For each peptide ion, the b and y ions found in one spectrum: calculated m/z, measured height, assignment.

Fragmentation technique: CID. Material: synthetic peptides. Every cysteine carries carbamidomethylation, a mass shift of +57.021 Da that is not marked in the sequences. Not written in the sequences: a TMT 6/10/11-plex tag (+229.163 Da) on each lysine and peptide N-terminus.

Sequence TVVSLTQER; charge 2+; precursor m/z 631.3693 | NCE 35
* {832.452, 100.0} <y_7>
* {931.521, 99.0} <y_8>
* {529.355, 90.0} <b_3>
* {733.384, 83.0} <y_6>
* {1087.620, 79.0} <b_8>
* {430.286, 77.0} <b_2>
* {616.387, 65.0} <b_4>
* {729.471, 64.0} <b_5>
* {331.218, 62.0} <b_1>
* {830.518, 60.0} <b_6>
* {958.577, 31.0} <b_7>
* {533.268, 24.0} <y_4>
* {646.352, 16.0} <y_5>
* {432.220, 7.0} <y_3>
* {304.162, 5.0} <y_2>
* {416.730, 3.0} <y_7++>

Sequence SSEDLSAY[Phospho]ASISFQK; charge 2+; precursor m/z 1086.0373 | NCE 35
* {648.304, 100.0} <b_4>
* {738.435, 48.0} <y_4>
* {1523.771, 42.0} <y_11>
* {761.388, 34.0} <b_5>
* {1410.687, 32.0} <y_10>
* {1009.588, 30.0} <y_7>
* {938.551, 23.0} <y_6>
* {848.420, 21.0} <b_6>
* {919.457, 20.0} <b_7>
* {376.276, 19.0} <y_1>
* {1323.655, 17.0} <y_9>
* {1252.618, 16.0} <y_8>
* {651.403, 15.0} <y_3>
* {504.334, 13.0} <y_2>
* {533.277, 13.0} <b_3>
* {851.519, 13.0} <y_5>
* {1162.487, 13.0} <b_8>
* {1233.524, 13.0} <b_9>
* {1795.799, 9.0} <b_14>
* {762.389, 8.0} <y_11++>
* {1638.798, 8.0} <y_12>
* {505.298, 6.0} <y_7++>
* {1433.640, 5.0} <b_11>
* {404.234, 4.0} <b_2>
* {927.940, 3.0} <y_14++>
* {1320.556, 3.0} <b_10>
* {1854.872, 3.0} <y_14>
* {317.202, 2.0} <b_1>
* {819.903, 2.0} <y_12++>
* {884.424, 2.0} <y_13++>
* {1520.672, 2.0} <b_12>
* {705.847, 1.0} <y_10++>
* {1667.740, 1.0} <b_13>
* {1767.840, 1.0} <y_13>

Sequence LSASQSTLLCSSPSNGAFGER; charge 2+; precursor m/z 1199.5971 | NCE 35
* {1268.532, 100.0} <y_12>
* {934.438, 95.0} <y_9>
* {1130.662, 88.0} <b_9>
* {1381.616, 79.0} <y_13>
* {1017.578, 76.0} <b_8>
* {1108.502, 64.0} <y_11>
* {716.414, 60.0} <b_5>
* {904.494, 46.0} <b_7>
* {1021.470, 43.0} <y_10>
* {1494.701, 38.0} <y_14>
* {1682.780, 36.0} <y_16>
* {1290.693, 32.0} <b_10>
* {1464.757, 32.0} <b_12>
* {803.446, 30.0} <b_6>
* {1595.748, 26.0} <y_15>
* {1897.871, 22.0} <y_18>
* {588.355, 21.0} <b_4>
* {1377.724, 20.0} <b_11>
* {501.323, 18.0} <b_3>
* {430.286, 16.0} <b_2>
* {636.310, 14.0} <y_6>
* {1810.839, 11.0} <y_17>
* {1968.908, 10.0} <y_19>
* {508.251, 9.0} <y_4>
* {750.353, 9.0} <y_7>
* {1762.884, 9.0} <b_15>
* {837.385, 8.0} <y_8>
* {1890.943, 7.0} <b_17>
* {579.289, 5.0} <y_5>
* {1648.841, 5.0} <b_14>
* {343.254, 4.0} <b_1>
* {361.183, 3.0} <y_3>
* {905.923, 3.0} <y_17++>
* {1819.906, 3.0} <b_16>
* {984.958, 2.0} <y_19++>
* {1028.474, 2.0} <y_20++>
* {1561.809, 2.0} <b_13>
* {747.854, 1.0} <y_14++>
* {949.439, 1.0} <y_18++>

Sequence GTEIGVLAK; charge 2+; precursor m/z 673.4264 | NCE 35
* {517.282, 100.0} <b_3>
* {716.487, 97.0} <y_5>
* {560.397, 71.0} <y_3>
* {786.456, 67.0} <b_6>
* {829.571, 58.0} <y_6>
* {447.313, 56.0} <y_2>
* {630.366, 54.0} <b_4>
* {899.540, 50.0} <b_7>
* {376.276, 46.0} <y_1>
* {687.387, 44.0} <b_5>
* {970.577, 33.0} <b_8>
* {958.613, 16.0} <y_7>
* {388.239, 12.0} <b_2>
* {1059.661, 11.0} <y_8>
* {287.192, 8.0} <b_1>

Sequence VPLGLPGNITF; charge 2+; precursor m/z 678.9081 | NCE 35
* {709.481, 100.0} <b_5>
* {648.335, 85.0} <y_6>
* {1028.578, 36.0} <y_10>
* {329.239, 21.0} <b_1>
* {596.397, 19.0} <b_4>
* {1090.682, 16.0} <b_9>
* {267.134, 6.0} <y_2>
* {539.375, 5.0} <b_3>
* {818.441, 5.0} <y_8>
* {977.598, 3.0} <b_8>
* {761.419, 1.0} <y_7>
* {863.555, 1.0} <b_7>

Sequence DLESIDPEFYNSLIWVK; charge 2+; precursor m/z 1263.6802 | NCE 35
* {902.467, 100.0} <b_6>
* {1624.894, 68.0} <y_11>
* {661.423, 14.0} <y_3>
* {587.324, 10.0} <b_3>
* {1739.921, 9.0} <y_12>
* {674.356, 8.0} <b_4>
* {787.440, 8.0} <b_5>
* {1865.937, 7.0} <b_14>
* {1128.562, 6.0} <b_8>
* {1398.798, 6.0} <y_9>
* {475.344, 4.0} <y_2>
* {774.508, 4.0} <y_4>
* {1088.667, 4.0} <y_7>
* {1251.730, 4.0} <y_8>
* {376.276, 3.0} <y_1>
* {458.281, 3.0} <b_2>
* {974.624, 3.0} <y_6>
* {1438.694, 3.0} <b_10>
* {1752.853, 3.0} <b_13>
* {1940.037, 3.0} <y_14>
* {887.592, 2.0} <y_5>
* {1275.631, 2.0} <b_9>
* {1552.737, 2.0} <b_11>
* {1639.769, 1.0} <b_12>
* {1853.005, 1.0} <y_13>

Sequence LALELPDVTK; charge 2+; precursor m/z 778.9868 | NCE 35
* {656.418, 100.0} <b_4>
* {788.472, 100.0} <y_5>
* {576.392, 76.0} <y_3>
* {769.502, 69.0} <b_5>
* {901.556, 43.0} <y_6>
* {981.582, 39.0} <b_7>
* {414.291, 34.0} <b_2>
* {527.375, 30.0} <b_3>
* {1030.598, 28.0} <y_7>
* {343.254, 24.0} <b_1>
* {1214.719, 23.0} <y_9>
* {1143.682, 20.0} <y_8>
* {376.276, 18.0} <y_1>
* {477.323, 17.0} <y_2>
* {1080.650, 7.0} <b_8>
* {691.419, 6.0} <y_4>
* {1181.698, 5.0} <b_9>
* {866.555, 2.0} <b_6>

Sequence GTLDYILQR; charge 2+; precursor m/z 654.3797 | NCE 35
* {616.350, 100.0} <b_4>
* {692.409, 87.0} <y_5>
* {892.498, 24.0} <b_6>
* {779.414, 17.0} <b_5>
* {1005.582, 13.0} <b_7>
* {1133.640, 11.0} <b_8>
* {807.436, 5.0} <y_6>
* {388.239, 4.0} <b_2>
* {501.323, 4.0} <b_3>
* {920.520, 4.0} <y_7>
* {287.192, 3.0} <b_1>
* {416.262, 3.0} <y_3>
* {1021.568, 3.0} <y_8>
* {529.346, 2.0} <y_4>
* {303.178, 1.0} <y_2>

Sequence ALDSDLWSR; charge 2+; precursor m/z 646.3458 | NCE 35
* {561.314, 100.0} <y_4>
* {731.377, 92.0} <b_5>
* {529.318, 58.0} <b_3>
* {763.373, 55.0} <y_6>
* {844.461, 24.0} <b_6>
* {301.207, 9.0} <b_1>
* {414.291, 8.0} <b_2>
* {991.484, 8.0} <y_8>
* {1030.541, 8.0} <b_7>
* {878.400, 7.0} <y_7>
* {1117.573, 6.0} <b_8>
* {448.230, 3.0} <y_3>
* {616.350, 3.0} <b_4>
* {262.151, 1.0} <y_2>
* {676.341, 1.0} <y_5>

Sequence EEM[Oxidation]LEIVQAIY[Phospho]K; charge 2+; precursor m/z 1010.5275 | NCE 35
* {990.502, 100.0} <b_6>
* {1030.554, 89.0} <y_6>
* {803.427, 86.0} <y_4>
* {619.305, 84.0} <y_2>
* {877.417, 74.0} <b_5>
* {1089.570, 73.0} <b_7>
* {1143.638, 68.0} <y_7>
* {732.389, 58.0} <y_3>
* {1217.629, 49.0} <b_8>
* {376.276, 43.0} <y_1>
* {1401.750, 43.0} <b_10>
* {1288.666, 41.0} <b_9>
* {488.255, 34.0} <b_2>
* {931.485, 34.0} <y_5>
* {359.213, 26.0} <b_1>
* {748.375, 23.0} <b_4>
* {1385.764, 23.0} <y_9>
* {635.291, 21.0} <b_3>
* {1644.779, 21.0} <b_11>
* {1272.680, 18.0} <y_8>
* {1532.800, 17.0} <y_10>
* {636.844, 13.0} <y_8++>
* {572.322, 7.0} <y_7++>
* {831.425, 6.0} <y_11++>
* {1661.842, 6.0} <y_11>
* {515.780, 4.0} <y_6++>
* {766.904, 4.0} <y_10++>

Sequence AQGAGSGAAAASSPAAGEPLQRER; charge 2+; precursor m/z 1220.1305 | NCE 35
* {1641.803, 100.0} <b_18>
* {798.458, 67.9} <y_6>
* {1133.075, 42.8} <b_23++>
* {971.511, 39.3} <b_10>
* {1042.548, 37.5} <b_11>
* {900.474, 35.7} <b_9>
* {1129.580, 30.3} <b_12>
* {829.437, 28.6} <b_8>
* {1384.702, 21.4} <b_15>
* {1455.739, 21.4} <b_16>
* {758.399, 14.3} <b_7>
* {1006.001, 14.3} <y_22++>
* {557.324, 12.5} <b_4>
* {701.405, 12.5} <y_5>
* {614.346, 10.7} <b_5>
* {1512.760, 10.7} <b_17>
* {486.287, 8.9} <b_3>
* {941.972, 8.9} <y_20++>
* {1068.553, 8.9} <b_22++>
* {1468.750, 8.9} <y_14>
* {429.266, 7.1} <b_2>
* {977.490, 7.1} <y_21++>
* {984.522, 7.1} <y_8>
* {1055.559, 7.1} <y_9>
* {1070.031, 7.1} <y_23++>
* {1223.649, 7.1} <y_11>
* {1310.681, 7.1} <y_12>
* {1397.713, 7.1} <y_13>
* {869.945, 5.4} <y_18++>
* {913.461, 5.4} <y_19++>
* {1539.787, 5.4} <y_15>
* {1610.824, 5.4} <y_16>
* {1738.856, 5.4} <b_19>
* {1851.940, 5.4} <b_20>
* {1126.596, 3.6} <y_10>
* {1882.937, 3.6} <y_20>
* {1979.998, 3.6} <b_21>
* {588.321, 1.8} <y_4>
* {927.501, 1.8} <y_7>
* {1313.665, 1.8} <b_14>
* {1681.862, 1.8} <y_17>

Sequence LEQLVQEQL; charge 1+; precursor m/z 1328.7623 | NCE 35
* {1069.609, 100.0} <b_7>
* {1197.668, 93.0} <b_8>
* {812.508, 90.0} <b_5>
* {940.567, 73.0} <b_6>
* {713.440, 62.0} <b_4>
* {600.355, 39.0} <b_3>
* {472.297, 15.0} <b_2>
* {857.473, 1.0} <y_7>

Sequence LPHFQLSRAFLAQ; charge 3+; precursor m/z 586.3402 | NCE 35
* {805.972, 100.0} <b_12++>
* {770.453, 63.0} <b_11++>
* {713.911, 32.0} <b_10++>
* {426.750, 15.0} <b_5++>
* {792.436, 10.0} <y_7>
* {905.520, 9.0} <y_8>
* {289.187, 8.0} <b_3++>
* {343.254, 6.0} <b_1>
* {483.292, 5.0} <b_6++>
* {640.377, 5.0} <b_9++>
* {1033.579, 5.0} <y_9>
* {218.114, 4.0} <y_2>
* {362.721, 4.0} <b_4++>
* {440.307, 3.0} <b_2>
* {604.859, 3.0} <b_8++>
* {705.404, 3.0} <y_6>
* {549.303, 2.0} <y_5>
* {724.434, 2.0} <b_4>
* {1180.647, 2.0} <y_10>
* {526.808, 1.0} <b_7++>